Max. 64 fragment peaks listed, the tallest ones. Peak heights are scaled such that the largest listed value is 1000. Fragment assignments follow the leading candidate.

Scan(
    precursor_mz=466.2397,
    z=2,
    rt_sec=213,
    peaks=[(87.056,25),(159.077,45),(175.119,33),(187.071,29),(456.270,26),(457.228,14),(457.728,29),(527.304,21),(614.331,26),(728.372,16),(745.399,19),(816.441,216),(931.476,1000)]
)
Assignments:
| m/z | ion |
|---|---|
| 175.119 | y1 +R |
| 745.399 | y7 |
| 816.441 | y8 +A |
| 187.071 | b2 +DA |
| 456.270 | y4-17 |
| 527.304 | y5-17 |
| 614.331 | y6-17 |
| 728.372 | y7-17 |
| 159.077 | a2 |
| 457.228 | parent-18^2+ |
| 457.728 | parent-17^2+ |
| 931.476 | parent |
| 87.056 | Imm-N |
Proposed peptides:
1) DANSAARAR - 0.90
Modifications: none
Formula: C35H62N16O14
Calculated monoisotopic mass: 930.4631 Da
Backbone bonds with an ion: 3 of 8
From protein: Dual E2 ubiquitin-conjugating enzyme/E3 ubiquitin-protein ligase BIRC6 (BIRC6, Q9NR09)
Organism: Homo sapiens

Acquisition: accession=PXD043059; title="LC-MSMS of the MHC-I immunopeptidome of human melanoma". In terms of species, the sample is from Homo sapiens. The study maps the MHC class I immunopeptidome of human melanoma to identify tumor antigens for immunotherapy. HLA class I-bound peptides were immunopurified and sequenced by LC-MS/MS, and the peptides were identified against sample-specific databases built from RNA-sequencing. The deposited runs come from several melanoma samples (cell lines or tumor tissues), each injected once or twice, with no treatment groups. Sample conditions: extract: MHC class I immunoprecipitated peptides. No digest: the peptides were measured without adding a protease. For these measurements the instrument was orbitrap.